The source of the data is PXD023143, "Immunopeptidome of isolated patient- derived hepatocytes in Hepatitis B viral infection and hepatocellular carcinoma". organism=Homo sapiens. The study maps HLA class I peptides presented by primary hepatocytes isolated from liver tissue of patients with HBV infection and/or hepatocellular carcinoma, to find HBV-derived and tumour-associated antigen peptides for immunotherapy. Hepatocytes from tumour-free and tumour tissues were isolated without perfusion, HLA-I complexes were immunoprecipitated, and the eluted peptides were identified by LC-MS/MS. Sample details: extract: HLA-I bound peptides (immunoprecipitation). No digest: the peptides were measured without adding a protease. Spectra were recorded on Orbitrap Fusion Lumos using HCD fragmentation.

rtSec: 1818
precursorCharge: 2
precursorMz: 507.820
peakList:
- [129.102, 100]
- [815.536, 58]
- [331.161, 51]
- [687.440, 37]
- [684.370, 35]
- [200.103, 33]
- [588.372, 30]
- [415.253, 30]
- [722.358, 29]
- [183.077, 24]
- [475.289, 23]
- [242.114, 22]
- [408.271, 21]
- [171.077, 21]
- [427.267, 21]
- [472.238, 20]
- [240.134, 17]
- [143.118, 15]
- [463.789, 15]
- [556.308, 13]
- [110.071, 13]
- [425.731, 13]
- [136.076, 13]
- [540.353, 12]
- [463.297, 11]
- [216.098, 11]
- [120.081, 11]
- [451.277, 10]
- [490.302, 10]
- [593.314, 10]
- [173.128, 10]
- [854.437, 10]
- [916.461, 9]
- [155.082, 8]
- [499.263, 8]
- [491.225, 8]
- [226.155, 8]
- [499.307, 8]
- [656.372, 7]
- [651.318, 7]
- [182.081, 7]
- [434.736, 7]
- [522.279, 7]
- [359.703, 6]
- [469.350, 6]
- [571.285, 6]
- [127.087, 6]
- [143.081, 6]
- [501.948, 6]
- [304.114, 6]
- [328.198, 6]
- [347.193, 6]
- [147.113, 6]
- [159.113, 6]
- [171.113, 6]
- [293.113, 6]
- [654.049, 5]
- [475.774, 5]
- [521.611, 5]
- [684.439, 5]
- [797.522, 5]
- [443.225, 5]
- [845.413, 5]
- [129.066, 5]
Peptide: AQKVIKSQL
Probability: 99%
Modified residues: none
Molecular formula: C45H83N13O13
Calculated mass: 1013.6233 Da
Matched intensity: 33%
Protein match: Nucleic acid dioxygenase ALKBH1 (ALKBH1, Q13686)
Stretches of unproven order: A1-Q2, S7-L9
Labelled peaks:
m/z 183.077: b2-NH3
m/z 200.103: b2
m/z 328.198: b3
m/z 347.193: y3
m/z 408.271: y7^2+
m/z 427.267: b4
m/z 463.297: y8-H2O^2+
m/z 463.789: y8-NH3^2+
m/z 469.350: internal KVIK
m/z 475.289: y4
m/z 499.307: precursor-NH3^2+
m/z 540.353: b5
m/z 588.372: y5
m/z 687.440: y6
m/z 797.522: y7-H2O
m/z 815.536: y7